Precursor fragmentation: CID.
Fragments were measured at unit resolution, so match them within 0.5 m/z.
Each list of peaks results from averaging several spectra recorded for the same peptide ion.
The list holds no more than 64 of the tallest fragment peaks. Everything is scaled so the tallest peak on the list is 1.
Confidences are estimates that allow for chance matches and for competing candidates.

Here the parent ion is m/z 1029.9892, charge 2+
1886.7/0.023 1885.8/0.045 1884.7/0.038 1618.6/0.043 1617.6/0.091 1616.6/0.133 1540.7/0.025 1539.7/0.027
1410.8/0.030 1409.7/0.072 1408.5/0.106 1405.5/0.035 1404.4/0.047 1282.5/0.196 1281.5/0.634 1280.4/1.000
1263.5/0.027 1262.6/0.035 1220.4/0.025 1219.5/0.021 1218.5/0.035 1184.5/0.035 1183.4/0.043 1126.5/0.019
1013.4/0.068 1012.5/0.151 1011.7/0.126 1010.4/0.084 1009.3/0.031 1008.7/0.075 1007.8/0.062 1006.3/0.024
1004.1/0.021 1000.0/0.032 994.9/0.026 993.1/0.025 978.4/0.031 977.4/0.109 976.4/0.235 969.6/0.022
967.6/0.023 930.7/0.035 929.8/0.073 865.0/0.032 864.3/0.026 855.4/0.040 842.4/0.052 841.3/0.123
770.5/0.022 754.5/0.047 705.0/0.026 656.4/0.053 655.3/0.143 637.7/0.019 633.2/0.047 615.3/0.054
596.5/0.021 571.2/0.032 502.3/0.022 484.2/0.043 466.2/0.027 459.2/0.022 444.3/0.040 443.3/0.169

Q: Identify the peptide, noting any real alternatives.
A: TVMSTMKPGVWWPDMHR
Probability correct: 99%

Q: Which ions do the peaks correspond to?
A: 1280.4 [y10+]; 1281.5 [y10+ 13C]; 443.3 [y3+]; 655.3 [y5+]; 1616.6 [b14+]; 841.3 [y6+]; 1408.5 [y11+]; 1617.6 [b14+ 13C]; 1010.4 [y7-NH3+]; 929.8 [y15++]; 1409.7 [y11+ 13C]; 656.4 [y5+ 13C]; 842.4 [y6+ 13C]; 1404.4 [b12+]; 633.2 [b6-H2O+]; 1885.8 [b16+ 13C]; 1183.4 [y9+]; 444.3 [y3+ 13C]; 1884.7 [b16+]; 1405.5 [b12+ 13C]; 1184.5 [y9+ 13C]; 1218.5 [b11+]; 1009.3 [y7-H2O+]; 1539.7 [y12+]; 864.3 [y14++]; 705.0 [y11++]; 1540.7 [y12+ 13C]; 770.5 [y12++]; 1219.5 [b11+ 13C]; 1126.5 [y8+]

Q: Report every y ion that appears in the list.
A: y3, y5, y6, y8, y9, y10, y11, y12, y14 and y15.

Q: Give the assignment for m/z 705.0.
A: m/z 705.0 is due to y11++, that is, the last 11 residues (KPGVWWPDMHR), charge 2+.

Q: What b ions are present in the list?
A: b11, b12, b14 and b16.